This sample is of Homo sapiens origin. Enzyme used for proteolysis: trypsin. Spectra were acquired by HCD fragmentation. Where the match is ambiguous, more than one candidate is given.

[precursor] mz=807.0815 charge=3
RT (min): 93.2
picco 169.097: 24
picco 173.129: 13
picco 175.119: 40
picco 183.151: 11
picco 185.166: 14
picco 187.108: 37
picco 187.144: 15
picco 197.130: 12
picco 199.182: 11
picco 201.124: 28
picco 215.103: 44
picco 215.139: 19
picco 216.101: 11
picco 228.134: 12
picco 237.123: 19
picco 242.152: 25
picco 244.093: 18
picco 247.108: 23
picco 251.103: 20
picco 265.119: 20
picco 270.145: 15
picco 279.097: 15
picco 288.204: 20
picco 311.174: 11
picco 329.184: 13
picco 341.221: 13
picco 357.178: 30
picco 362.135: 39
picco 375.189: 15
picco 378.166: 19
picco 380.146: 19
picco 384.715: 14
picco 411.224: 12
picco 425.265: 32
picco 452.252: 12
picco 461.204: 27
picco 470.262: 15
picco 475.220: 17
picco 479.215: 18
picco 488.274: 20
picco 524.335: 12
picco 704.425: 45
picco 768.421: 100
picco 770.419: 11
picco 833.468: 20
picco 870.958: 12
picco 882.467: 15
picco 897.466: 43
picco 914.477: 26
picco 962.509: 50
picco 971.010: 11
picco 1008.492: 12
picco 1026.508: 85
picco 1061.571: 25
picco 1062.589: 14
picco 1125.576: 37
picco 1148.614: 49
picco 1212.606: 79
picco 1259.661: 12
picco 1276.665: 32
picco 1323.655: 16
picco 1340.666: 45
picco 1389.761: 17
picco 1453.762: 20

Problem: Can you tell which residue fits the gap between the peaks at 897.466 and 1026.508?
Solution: The residue mass of glutamate (E) is 129.043, which matches the gap of 129.042.

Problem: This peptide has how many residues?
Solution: Its length is 21 residues.

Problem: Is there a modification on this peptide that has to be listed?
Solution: Yes (oxidation on M17).

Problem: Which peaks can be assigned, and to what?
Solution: 173.129 [LS-CO internal]; 175.119 [y_1]; 187.108 [a_2]; 187.144 [TL-CO internal]; 197.130 [TL-H2O internal]; 201.124 [LS internal]; 215.103 [b_2]; 215.139 [TL internal]; 216.101 [QS internal]; 237.123 [YT-CO internal]; 242.152 [LQ internal]; 247.108 [YT-H2O internal]; 251.103 [DY-CO internal]; 265.119 [YT internal]; 279.097 [DY internal]; 288.204 [y_2]; 311.174 [LQS-H2O internal]; 329.184 [LQS internal]; 362.135 [DYT-H2O internal]; 375.189 [LSSS internal]; 378.166 [b_3]; 380.146 [DYT internal]; 384.715 [y_6(2+)]; 425.265 [y_3]; 461.204 [b_4-H2O]; 479.215 [b_4]; 524.335 [y_4]; 704.425 [y_6-CH4SO]; 768.421 [y_6]; 833.468 [y_7-CH4SO]; 870.958 [y_15(2+)]; 882.467 [y_16-CH4SO(2+)]; 897.466 [y_7]; 914.477 [y_16(2+)]; 962.509 [y_17-NH3(2+)]; 971.010 [y_17(2+)]; 1008.492 [y_8-H2O]; 1026.508 [y_8]; 1061.571 [y_9-CH4SO]; 1125.576 [y_9]; 1148.614 [y_10-CH4SO]; 1212.606 [y_10]; 1276.665 [y_11-CH4SO]; 1323.655 [y_11-NH3]; 1340.666 [y_11]; 1389.761 [y_12-CH4SO]; 1453.762 [y_12]

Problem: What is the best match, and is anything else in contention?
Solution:
1. VDYTLSSSLLQSVEEPM(+15.99)VHLR - 99%

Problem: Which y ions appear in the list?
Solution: y1, y2, y3, y4, y6, y7, y8, y9, y10, y11, y12, y15, y16 and y17.